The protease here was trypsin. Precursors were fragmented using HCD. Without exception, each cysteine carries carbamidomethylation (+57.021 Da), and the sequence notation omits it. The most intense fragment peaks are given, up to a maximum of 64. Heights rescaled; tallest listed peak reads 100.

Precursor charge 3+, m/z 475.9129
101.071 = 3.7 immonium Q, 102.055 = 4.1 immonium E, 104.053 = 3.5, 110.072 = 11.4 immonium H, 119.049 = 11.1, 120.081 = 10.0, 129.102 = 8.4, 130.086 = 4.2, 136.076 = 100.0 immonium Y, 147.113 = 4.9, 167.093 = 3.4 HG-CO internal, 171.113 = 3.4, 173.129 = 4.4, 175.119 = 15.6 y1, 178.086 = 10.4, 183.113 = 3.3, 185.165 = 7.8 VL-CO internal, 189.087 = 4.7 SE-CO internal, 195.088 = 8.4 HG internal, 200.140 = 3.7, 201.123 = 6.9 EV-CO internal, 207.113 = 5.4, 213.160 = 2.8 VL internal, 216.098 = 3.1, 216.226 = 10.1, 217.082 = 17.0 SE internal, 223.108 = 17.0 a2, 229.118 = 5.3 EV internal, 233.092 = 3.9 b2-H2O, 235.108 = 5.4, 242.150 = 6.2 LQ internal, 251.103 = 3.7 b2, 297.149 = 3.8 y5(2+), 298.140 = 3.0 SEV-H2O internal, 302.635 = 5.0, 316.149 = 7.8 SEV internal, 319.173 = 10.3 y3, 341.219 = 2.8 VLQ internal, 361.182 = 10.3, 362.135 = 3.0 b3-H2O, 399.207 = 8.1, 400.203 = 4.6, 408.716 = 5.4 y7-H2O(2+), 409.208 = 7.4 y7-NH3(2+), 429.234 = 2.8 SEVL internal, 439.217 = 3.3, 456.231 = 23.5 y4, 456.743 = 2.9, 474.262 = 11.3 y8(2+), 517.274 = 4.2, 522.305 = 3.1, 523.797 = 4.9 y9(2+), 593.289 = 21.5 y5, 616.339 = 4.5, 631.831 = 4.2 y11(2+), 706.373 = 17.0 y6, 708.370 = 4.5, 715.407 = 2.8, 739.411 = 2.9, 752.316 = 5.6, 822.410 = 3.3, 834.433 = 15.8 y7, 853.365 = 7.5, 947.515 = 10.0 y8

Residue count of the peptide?
Residue count: 12.

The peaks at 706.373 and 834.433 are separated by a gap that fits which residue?
The two peaks differ by 128.060; this matches glutamine (Q), residue mass 128.059.

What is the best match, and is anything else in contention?
YSEVLQLHHGSR (confidence 99%)

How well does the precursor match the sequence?
Referenced to the computed m/z of 475.9126, the error is +0.6 ppm.

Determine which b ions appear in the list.
b2.

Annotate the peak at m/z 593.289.
The peak at m/z 593.289 is the ion y5, which here means the last 5 residues (HHGSR), charge 1+.